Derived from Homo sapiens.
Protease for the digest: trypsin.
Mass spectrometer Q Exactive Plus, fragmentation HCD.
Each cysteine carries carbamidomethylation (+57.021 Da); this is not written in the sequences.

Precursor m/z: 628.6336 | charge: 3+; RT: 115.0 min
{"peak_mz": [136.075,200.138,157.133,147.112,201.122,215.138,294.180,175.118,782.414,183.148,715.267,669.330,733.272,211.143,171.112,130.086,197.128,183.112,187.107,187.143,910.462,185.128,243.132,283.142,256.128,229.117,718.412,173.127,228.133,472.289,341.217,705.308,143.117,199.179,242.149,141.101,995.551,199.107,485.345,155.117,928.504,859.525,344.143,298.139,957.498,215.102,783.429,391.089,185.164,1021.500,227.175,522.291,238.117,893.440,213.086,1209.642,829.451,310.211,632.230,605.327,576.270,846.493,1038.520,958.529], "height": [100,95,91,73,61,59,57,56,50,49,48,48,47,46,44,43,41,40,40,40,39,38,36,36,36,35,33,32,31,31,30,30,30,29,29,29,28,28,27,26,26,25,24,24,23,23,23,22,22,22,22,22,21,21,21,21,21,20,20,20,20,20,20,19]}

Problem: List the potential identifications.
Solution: LGACN(deam)DTLQQLM(ox)EVFK
How sure: 0.95

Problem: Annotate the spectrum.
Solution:
* 147.112 = y1
* 294.180 = y2
* 197.128 = y3^2
* 522.291 = y4
* 669.330 = y5
* 782.414 = y6
* 910.462 = y7
* 1038.520 = y8
* 171.112 = b2
* 242.149 = b3
* 632.230 = b6
* 733.272 = b7
* 130.086 = y1-NH3
* 605.327 = y5-CH4SO
* 718.412 = y6-CH4SO
* 893.440 = y7-NH3
* 1021.500 = y8-NH3
* 715.267 = b7-H2O
* 143.117 = a2
* 391.089 = CN(deam)D internal

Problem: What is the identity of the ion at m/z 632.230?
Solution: That peak, m/z 632.230, is b6: the first 6 residues (LGACND), charge 1+.